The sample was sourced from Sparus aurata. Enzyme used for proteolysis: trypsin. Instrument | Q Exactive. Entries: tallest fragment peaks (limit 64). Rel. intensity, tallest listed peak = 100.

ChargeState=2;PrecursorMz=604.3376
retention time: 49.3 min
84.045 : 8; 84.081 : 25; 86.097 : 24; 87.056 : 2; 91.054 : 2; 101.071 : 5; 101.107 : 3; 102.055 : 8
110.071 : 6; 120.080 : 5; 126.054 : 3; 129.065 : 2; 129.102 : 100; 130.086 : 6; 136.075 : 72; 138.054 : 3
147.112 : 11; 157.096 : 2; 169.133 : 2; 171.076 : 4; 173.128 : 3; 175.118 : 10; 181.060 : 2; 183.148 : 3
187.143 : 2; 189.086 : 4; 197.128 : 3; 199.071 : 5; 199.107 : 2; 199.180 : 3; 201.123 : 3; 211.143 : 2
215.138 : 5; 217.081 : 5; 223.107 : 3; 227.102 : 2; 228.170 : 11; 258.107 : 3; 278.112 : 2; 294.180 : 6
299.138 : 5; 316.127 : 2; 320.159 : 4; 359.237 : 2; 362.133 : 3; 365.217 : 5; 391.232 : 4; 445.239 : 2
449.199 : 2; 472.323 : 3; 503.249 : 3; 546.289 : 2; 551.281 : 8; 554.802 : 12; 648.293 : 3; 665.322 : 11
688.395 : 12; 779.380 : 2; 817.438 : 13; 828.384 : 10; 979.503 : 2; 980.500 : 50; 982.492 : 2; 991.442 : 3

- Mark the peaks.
  175.118 y1 +R | 359.237 y3 +AI | 472.323 y4 +L | 688.395 y6 +SE | 817.438 y7 +E | 980.500 y8 +Y | 554.802 y9++ +K | 228.170 b2 +VK | 391.232 b3 +Y | 546.289 y9-NH3++ | 211.143 b2-NH3 | 503.249 b4-NH3 | 189.086 ES-CO internal | 199.071 ES-H2O internal | 217.081 ES internal | 84.045 imm(E-H2O) | 84.081 imm(K-NH3) | 86.097 imm(L/I) | 101.107 imm(K) | 102.055 imm(E) | 136.075 imm(Y)

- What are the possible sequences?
  #1 VKYESELAIR (very high)

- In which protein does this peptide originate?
  Keratin 18a, tandem duplicate 1 (LOC115585319, A0A671U6B7), residues 167 to 176.

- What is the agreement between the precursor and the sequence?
  With a calculated m/z of 604.3377, the error comes to -0.2 ppm.

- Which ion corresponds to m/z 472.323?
  The peak at m/z 472.323 belongs to y4, i.e. the last 4 residues (LAIR), charge 1+.